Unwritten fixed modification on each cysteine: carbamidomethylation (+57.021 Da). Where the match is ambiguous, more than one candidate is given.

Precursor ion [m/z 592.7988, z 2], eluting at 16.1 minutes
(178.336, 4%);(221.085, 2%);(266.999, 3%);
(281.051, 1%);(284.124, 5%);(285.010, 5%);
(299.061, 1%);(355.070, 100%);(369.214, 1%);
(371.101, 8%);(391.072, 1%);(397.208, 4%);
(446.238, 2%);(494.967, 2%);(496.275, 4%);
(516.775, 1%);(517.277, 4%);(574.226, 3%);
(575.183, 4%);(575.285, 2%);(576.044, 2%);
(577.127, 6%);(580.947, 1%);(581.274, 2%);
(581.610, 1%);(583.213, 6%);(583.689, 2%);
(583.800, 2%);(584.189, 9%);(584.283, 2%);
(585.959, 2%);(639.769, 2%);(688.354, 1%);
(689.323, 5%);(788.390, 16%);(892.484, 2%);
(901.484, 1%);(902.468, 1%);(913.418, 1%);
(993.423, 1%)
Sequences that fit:
1. DPAIVNENANK - firm
Modifications: none; Formula: C49H81N15O19; Mass error: -0.2 ppm; Explained intensity: 20%; Cleavages seen: 5 of 10; Stretches of unproven order: D1-A3, N8-K11
Assigned peaks:
284.124 b3
369.214 a4
397.208 b4
446.238 y4
496.275 b5
575.285 y5
583.800 precursor-H2O++
584.283 precursor-NH3++
689.323 y6
788.390 y7
901.484 y8

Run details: Sample species: Staphylococcus aureus. Proteins were digested with trypsin. Fragment spectra were generated by CID and measured on LTQ Orbitrap.